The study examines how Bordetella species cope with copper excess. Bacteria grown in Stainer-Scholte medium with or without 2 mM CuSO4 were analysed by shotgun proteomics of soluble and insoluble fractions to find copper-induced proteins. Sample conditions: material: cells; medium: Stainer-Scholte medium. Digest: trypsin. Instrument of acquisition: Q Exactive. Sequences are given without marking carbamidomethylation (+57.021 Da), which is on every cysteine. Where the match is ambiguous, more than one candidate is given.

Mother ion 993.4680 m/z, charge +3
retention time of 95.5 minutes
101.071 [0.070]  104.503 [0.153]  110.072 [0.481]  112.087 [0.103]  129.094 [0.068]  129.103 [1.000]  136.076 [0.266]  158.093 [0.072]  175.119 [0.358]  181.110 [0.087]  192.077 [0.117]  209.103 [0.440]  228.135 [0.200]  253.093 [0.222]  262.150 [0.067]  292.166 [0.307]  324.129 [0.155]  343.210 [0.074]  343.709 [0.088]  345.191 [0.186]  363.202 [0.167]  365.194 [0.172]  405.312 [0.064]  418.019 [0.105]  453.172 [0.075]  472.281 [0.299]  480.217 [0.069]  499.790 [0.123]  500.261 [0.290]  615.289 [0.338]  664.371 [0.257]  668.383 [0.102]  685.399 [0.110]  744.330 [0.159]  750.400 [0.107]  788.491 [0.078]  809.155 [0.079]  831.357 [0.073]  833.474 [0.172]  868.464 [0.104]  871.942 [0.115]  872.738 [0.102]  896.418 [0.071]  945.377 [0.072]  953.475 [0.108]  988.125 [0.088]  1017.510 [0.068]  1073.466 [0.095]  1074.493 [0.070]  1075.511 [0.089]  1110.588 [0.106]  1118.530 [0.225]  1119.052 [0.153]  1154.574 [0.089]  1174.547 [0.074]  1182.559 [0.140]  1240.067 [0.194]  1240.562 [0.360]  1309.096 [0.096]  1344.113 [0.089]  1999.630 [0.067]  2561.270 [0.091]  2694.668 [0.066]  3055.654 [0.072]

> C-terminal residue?
Arginine, symbol R.

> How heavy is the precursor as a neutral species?
The m/z less the proton mass (1.00728), all multiplied by 3, is 2977.382 Da.

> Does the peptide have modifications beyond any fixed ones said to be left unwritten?
None to report.

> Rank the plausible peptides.
  YKAHDESNQYNEGDTVEIAEGRPISR [secure, 99%]

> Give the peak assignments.
101.07 imm(Q), 110.07 imm(H), 112.09 imm(R-NH3), 136.08 imm(Y), 158.09 y1-NH3, 175.12 y1, 181.11 int AH-CO, 209.10 int AH, 228.14 y4-NH3^2, 253.09 int HD, 262.15 y2, 292.17 b2, 324.13 int AHD, 343.21 y6^2, 345.19 b3-H2O, 363.20 b3, 453.17 int AHDE, 472.28 y4, 499.79 y9^2, 500.26 b4, 615.29 b5, 664.37 y12^2, 668.38 y6-NH3, 685.40 y6, 744.33 b6, 750.40 y14^2, 831.36 b7, 868.46 y8-NH3, 871.94 y16^2, 872.74 y23^3, 896.42 y24^3, 953.48 y17^2, 1017.51 y18^2, 1073.47 b9, 1110.59 y10-NH3, 1182.56 y21^2, 1240.07 y22^2, 1240.56 y22^2+i, 1344.11 y24^2